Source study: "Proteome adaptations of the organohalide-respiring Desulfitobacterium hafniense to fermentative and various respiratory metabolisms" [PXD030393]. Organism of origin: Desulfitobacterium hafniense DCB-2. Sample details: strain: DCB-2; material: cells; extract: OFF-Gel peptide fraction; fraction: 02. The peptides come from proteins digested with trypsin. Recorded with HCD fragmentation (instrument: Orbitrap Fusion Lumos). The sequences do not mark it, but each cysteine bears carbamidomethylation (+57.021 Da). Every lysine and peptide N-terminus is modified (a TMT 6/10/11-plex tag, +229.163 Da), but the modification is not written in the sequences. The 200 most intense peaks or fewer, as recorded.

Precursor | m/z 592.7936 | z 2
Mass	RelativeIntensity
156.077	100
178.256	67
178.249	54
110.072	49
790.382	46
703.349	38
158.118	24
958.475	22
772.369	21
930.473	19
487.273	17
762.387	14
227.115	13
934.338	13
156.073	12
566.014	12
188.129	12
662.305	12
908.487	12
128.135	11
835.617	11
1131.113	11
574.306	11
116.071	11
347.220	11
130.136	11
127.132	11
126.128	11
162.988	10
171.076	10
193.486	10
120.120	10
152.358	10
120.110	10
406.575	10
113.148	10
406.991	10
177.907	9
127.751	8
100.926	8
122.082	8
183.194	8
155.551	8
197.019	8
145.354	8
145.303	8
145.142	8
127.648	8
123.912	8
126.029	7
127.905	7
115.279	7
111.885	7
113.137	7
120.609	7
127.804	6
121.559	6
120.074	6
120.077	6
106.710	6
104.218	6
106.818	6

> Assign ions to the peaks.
{"156.08": "y1 +H", "227.12": "y2 +A", "487.27": "b2 +EQ", "574.31": "b3 +S", "703.35": "b4 +E", "790.38": "b5 +S", "958.48": "b7 +PA", "772.37": "b5-H2O", "762.39": "a5", "930.47": "a7", "110.07": "H immonium", "126.13": "reporter ion", "127.13": "reporter ion", "128.14": "reporter ion", "130.14": "reporter ion"}

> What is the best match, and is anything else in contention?
EQSESPAAH (0.99)

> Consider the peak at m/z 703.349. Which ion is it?
m/z 703.349, ion b4, the first 4 residues (EQSE), charge 1+.

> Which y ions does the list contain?
y1 and y2.

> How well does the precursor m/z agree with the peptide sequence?
We calculate m/z 592.7909, so the error is +4.6 ppm.

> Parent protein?
IstB domain protein ATP-binding protein (Dhaf_2785, B8FX90), residues 21 to 29.